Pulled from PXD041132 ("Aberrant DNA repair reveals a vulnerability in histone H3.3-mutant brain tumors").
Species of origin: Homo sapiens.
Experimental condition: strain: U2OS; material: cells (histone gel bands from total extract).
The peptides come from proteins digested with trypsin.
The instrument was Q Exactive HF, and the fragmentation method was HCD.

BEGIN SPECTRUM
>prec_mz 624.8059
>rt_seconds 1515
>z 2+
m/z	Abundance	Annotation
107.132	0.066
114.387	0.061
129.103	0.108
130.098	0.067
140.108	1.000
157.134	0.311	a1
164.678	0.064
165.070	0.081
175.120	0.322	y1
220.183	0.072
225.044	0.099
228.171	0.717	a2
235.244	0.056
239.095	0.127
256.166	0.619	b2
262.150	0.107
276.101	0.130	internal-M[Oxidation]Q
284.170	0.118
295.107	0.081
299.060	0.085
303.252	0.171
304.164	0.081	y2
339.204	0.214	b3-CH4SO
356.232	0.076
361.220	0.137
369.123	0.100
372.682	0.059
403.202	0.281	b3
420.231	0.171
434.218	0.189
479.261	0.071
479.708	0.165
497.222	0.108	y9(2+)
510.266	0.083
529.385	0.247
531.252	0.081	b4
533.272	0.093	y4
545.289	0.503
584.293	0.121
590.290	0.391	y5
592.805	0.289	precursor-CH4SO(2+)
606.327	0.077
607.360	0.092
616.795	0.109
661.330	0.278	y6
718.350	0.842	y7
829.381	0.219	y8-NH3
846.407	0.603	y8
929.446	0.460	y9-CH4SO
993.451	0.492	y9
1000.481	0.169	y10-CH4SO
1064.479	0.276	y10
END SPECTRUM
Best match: K[Propionyl]AM[Oxidation]QGAGTQER (good)
Modified residues: propionylation on K1 and oxidation on M3 | Chemical formula: C49H85N17O19S | Precursor mass error: +3.5 ppm | Cleavages seen: 9 of 10 | Source protein: Annexin A7 (ANXA7, P20073) | Location: 268-278 | Protein's organism: Homo sapiens | Observed mass: 1247.597 Da | Stretches of unproven order: T8-Q9